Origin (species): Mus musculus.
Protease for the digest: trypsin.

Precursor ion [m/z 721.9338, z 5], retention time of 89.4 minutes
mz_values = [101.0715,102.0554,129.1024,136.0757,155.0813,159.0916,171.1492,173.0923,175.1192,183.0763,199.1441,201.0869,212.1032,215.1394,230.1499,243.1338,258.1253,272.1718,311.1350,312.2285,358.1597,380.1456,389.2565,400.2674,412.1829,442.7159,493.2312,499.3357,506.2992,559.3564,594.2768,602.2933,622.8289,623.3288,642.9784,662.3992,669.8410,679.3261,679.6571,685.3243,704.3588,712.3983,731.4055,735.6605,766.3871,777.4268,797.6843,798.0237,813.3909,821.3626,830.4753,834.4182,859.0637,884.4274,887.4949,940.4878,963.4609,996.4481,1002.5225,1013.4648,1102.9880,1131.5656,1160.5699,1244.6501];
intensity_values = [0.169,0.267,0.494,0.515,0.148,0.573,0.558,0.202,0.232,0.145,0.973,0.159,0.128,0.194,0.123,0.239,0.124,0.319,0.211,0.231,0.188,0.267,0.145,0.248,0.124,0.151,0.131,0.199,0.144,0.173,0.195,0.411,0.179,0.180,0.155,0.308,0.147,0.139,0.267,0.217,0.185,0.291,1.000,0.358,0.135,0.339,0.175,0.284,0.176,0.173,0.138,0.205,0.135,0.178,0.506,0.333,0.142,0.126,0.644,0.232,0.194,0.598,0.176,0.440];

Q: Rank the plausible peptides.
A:
1. EAQKYPNAELAWC[+47.9847]QEEHKNQGYYDYVKPR (very likely)

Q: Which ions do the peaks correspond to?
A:
159.0916  W immonium
136.0757  Y immonium
602.2933  b5-H2O
735.6605  y17³⁺
777.4268  y6
940.4878  y7
272.1718  y2
662.3992  y5
798.0237  y18³⁺ M+1
102.0554  a1
400.2674  y3
243.1338  internal-EL
1013.4648  b9-H2O
175.1192  y1
685.3243  y16³⁺
311.1350  b3-H2O
834.4182  y13²⁺
173.0923  a2
499.3357  y4
1102.9880  y17²⁺
215.1394  internal-EL-CO
884.4274  b8-H2O
1160.5699  y9
813.3909  b7-H2O
797.6843  y18³⁺
821.3626  y19³⁺
101.0715  Q immonium
201.0869  b2
442.7159  b8-H2O²⁺
183.0763  b2-H2O
963.4609  y15²⁺
859.0637  y20³⁺
212.1032  internal-PN
412.1829  internal-PNAE
258.1253  internal-AW

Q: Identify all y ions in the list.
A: y1, y2, y3, y4, y5, y6, y7, y9, y13, y15, y16, y17, y18, y19 and y20.